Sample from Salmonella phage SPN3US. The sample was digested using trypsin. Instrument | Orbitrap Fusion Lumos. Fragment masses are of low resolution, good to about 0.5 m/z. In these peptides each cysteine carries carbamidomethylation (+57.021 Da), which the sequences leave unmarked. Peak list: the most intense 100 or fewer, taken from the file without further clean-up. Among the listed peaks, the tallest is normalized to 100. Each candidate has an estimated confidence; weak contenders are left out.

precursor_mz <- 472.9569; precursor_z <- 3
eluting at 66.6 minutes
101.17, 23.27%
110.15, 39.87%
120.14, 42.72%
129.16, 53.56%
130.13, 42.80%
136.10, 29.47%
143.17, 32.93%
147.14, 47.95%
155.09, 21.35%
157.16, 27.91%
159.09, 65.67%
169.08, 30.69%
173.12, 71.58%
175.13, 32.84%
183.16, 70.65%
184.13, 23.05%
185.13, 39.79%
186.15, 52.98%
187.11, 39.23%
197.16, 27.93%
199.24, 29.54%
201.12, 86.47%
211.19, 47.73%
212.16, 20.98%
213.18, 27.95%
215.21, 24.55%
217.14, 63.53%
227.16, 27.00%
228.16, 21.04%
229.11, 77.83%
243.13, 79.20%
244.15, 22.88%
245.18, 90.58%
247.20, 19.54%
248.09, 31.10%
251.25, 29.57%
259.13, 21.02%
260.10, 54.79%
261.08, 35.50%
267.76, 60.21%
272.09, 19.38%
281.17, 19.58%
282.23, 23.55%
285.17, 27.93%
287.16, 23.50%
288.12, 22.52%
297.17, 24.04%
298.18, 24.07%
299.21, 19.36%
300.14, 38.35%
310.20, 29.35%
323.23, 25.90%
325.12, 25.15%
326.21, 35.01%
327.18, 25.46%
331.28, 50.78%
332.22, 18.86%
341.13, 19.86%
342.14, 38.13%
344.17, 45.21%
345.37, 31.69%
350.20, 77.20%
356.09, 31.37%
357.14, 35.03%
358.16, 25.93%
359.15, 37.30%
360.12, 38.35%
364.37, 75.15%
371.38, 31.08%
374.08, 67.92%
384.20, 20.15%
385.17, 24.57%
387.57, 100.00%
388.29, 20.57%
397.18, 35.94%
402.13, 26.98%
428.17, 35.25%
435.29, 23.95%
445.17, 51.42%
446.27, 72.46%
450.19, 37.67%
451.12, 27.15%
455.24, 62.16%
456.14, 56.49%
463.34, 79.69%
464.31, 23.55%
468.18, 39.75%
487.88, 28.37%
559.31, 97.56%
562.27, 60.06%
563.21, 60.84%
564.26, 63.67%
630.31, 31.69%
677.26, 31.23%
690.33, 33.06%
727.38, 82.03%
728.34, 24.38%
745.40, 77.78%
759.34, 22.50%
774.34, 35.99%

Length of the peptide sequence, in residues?
It has 13 residues.

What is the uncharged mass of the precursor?
Take the m/z, subtract 1.00728, multiply what remains by 3, and you get 1415.849 Da.

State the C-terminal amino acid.
Residue: lysine (K).

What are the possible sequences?
VIHLVQPAIDALK
Conf.: confident

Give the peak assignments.
imm. H: 110.15
y1: 147.14
a2: 185.13
b2: 213.18
y2: 260.10
y3: 331.28
b3: 350.20
y7++: 364.37
y8++: 428.17
a4: 435.29
y4: 446.27
b4: 463.34
b4 isotope: 464.31
y5: 559.31
b5: 562.27
y6: 630.31
b6: 690.33
y7: 727.38
y7 isotope: 728.34

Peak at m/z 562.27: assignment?
m/z 562.27 represents b5, namely the first 5 residues (VIHLV), charge 1+.

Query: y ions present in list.
y1, y2, y3, y4, y5, y6, y7 and y8.

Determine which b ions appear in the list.
b2, b3, b4, b5 and b6.

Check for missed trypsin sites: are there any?
Missed cleavages: none.